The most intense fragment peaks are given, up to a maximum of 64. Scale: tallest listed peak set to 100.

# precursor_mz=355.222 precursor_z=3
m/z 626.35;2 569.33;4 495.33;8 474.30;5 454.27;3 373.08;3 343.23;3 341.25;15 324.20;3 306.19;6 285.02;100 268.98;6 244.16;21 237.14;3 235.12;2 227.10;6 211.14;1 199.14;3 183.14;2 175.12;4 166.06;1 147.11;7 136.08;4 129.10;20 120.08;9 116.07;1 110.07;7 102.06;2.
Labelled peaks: 147.11: y1+ +K; 244.16: y2+ +P; 569.33: y5+ +PEV; 626.35: y6+ +G; 341.25: b3+ +KVL; 495.33: b5+ +PG; 129.10: y1-H2O+; 454.27: y4-H2O+; 211.14: b2-NH3+
Best hit: KVLPGPEVPK [high]
Calculated monoisotopic mass: 1062.6437 Da
Share of listed intensity explained: 32%
Backbone bonds with an ion: 5 of 9
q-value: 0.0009
Neutral mass: 1062.644 Da
Order not shown by the fragments: K1-L3, P6-V8

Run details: Proteolysis: trypsin.